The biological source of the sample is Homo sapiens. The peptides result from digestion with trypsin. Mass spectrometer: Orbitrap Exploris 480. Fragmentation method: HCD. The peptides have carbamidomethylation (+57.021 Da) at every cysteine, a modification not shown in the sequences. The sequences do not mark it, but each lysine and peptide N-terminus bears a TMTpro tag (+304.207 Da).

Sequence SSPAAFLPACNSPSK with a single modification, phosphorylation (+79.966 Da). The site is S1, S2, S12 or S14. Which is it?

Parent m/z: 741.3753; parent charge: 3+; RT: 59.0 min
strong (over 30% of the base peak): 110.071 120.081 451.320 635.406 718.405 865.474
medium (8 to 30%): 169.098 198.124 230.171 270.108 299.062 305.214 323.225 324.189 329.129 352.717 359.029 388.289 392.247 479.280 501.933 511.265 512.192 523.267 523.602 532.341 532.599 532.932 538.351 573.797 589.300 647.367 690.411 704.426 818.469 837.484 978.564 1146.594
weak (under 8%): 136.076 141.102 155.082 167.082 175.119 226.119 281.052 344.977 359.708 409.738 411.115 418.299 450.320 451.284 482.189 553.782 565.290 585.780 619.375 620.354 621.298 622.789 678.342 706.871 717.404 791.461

The assignment to S12 agrees with y2 at 538.351 and y3 at 635.406, while the assignment to S14 does not. What is seen for b4 at 647.367, b5 at 718.405 and b6 at 865.474 fits S12 and does not fit S2. b4 at 647.367, b5 at 718.405 and b6 at 865.474 can be explained by S12 but not by S1. The site turns out to be S12: SSPAAFLPACNS(ph)PSK.

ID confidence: very strong
Assigned peaks: 120.081 (immonium F), 141.102 (internal PA-28), 169.098 (internal PA), 305.214 (intact tag), 329.129 (internal PAC), 352.717 (y4-98^2), 392.247 (b1), 409.738 (y5-98^2), 451.284 (a2), 451.320 (y1), 479.280 (b2), 538.351 (y2), 573.797 (y8-98^2), 619.375 (a4), 622.789 (y8^2), 635.406 (y3), 647.367 (b4), 690.411 (a5), 704.426 (y4-98), 718.405 (b5), 818.469 (y5-98), 837.484 (a6), 865.474 (b6), 978.564 (b7), 1146.594 (y8-98)